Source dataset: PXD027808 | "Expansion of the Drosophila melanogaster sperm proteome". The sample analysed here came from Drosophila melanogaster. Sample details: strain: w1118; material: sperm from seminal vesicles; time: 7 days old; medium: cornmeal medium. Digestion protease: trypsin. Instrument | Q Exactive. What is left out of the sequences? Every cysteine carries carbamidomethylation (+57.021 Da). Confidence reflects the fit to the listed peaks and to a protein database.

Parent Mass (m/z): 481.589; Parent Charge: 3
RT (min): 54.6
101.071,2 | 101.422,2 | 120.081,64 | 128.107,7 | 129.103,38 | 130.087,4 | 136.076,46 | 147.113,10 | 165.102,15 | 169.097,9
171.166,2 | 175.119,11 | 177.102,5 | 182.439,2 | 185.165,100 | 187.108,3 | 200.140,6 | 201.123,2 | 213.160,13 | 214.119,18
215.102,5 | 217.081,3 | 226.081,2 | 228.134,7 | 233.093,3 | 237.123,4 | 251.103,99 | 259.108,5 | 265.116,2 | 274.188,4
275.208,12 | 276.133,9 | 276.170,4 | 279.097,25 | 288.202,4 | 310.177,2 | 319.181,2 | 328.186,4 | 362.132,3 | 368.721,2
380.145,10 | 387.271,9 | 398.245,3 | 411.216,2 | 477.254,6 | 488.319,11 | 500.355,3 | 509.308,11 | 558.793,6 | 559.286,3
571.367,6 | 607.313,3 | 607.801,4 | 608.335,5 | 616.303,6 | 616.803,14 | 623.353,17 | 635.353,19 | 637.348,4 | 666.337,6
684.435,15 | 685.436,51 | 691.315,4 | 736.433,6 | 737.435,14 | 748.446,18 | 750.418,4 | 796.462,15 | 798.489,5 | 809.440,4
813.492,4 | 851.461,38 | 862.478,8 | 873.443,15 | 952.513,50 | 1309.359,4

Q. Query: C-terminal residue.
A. K = lysine.

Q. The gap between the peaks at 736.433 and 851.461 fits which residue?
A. They sit 115.028 apart, and that matches aspartate (D) (residue mass 115.027).

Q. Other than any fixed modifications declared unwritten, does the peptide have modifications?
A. The answer is no.

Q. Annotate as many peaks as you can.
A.
* 147.11 = y1
* 275.21 = y2
* 509.31 = y4
* 623.35 = y5
* 736.43 = y6
* 368.72 = y6++
* 851.46 = y7
* 952.51 = y8
* 213.16 = b2
* 328.19 = b3
* 129.10 = y1-H2O
* 130.09 = y1-NH3
* 310.18 = b3-H2O
* 185.17 = a2
* 362.13 = int DYT-H2O
* 380.15 = int DYT
* 120.08 = imm F
* 136.08 = imm Y

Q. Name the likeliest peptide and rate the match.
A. LVDYTDINSFKK, probability 0.99

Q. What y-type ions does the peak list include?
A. y1, y2, y4, y5, y6, y7 and y8.